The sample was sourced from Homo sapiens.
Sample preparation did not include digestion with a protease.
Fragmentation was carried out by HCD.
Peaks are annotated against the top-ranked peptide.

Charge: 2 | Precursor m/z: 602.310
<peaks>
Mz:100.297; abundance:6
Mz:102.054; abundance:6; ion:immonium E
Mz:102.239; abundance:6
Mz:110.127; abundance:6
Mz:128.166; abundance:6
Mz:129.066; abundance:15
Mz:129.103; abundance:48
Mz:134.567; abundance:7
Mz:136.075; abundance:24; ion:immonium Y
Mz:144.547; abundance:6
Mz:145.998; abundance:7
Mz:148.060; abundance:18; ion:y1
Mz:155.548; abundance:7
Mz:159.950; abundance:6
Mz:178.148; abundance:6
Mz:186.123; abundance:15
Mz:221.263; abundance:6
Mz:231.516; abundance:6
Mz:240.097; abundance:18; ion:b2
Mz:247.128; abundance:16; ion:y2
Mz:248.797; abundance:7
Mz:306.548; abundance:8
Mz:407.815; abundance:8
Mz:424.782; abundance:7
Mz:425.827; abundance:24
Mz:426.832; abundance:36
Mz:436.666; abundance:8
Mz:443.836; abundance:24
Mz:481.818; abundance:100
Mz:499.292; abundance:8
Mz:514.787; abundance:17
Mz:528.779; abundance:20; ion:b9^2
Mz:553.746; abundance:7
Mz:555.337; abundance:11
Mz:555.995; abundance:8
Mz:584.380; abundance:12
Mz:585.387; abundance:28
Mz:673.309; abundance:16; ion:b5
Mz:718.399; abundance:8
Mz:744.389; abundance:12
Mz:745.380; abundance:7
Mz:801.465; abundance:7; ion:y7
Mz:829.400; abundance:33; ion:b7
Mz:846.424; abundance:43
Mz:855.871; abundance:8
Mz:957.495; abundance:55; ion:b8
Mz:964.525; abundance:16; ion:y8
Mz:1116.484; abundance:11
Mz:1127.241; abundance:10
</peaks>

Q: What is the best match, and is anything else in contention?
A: [Gln->pyro-Glu]-QQYNRVGKVE (0.99)

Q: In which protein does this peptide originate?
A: Talin-1 (TLN1, Q9Y490), residues 434 to 443.

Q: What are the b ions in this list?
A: b2, b5, b7, b8 and b9.

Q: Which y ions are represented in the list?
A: y1, y2, y7 and y8.